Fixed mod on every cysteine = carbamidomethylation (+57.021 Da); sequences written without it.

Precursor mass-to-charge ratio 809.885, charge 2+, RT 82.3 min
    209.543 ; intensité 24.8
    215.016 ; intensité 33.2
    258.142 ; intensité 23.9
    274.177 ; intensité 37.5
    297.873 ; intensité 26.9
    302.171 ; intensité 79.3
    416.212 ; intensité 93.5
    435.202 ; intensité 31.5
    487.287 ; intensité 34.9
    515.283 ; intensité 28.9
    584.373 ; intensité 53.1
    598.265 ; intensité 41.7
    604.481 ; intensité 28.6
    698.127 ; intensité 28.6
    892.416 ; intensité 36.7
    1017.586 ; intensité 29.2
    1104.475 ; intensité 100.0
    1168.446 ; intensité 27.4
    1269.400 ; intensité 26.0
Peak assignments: {"435.202": "y3+ +CQK", "598.265": "y4+ +Y", "1104.475": "y8+", "302.171": "b2+ +K[Lactyl]T", "416.212": "b3+ +N", "515.283": "b4+ +V", "258.142": "y2-NH3+", "274.177": "a2+", "487.287": "a4+"}
Top hit: K[Lactyl]TNVPDFFYCQK
Chance of being right: 90%
Molecular formula: C74H107N17O22S
Calculated mass: 1617.7497 Da
Bond coverage: 5 of 11
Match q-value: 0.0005
Protein: PHD finger protein 23 (PHF23, Q9BUL5)
Organism: Homo sapiens

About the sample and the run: Taxonomy: Homo sapiens. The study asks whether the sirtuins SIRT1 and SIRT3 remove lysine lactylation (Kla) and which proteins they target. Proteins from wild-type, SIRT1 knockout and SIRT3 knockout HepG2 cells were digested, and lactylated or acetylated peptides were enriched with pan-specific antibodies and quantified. Sample details: strain: HepG2; material: cells; health: hepatoblastoma; genotype: wild type; extract: lysine lactylation peptide enrichment (pan anti-Kla). Digest: trypsin. Recorded with HCD fragmentation (instrument: Q Exactive HF).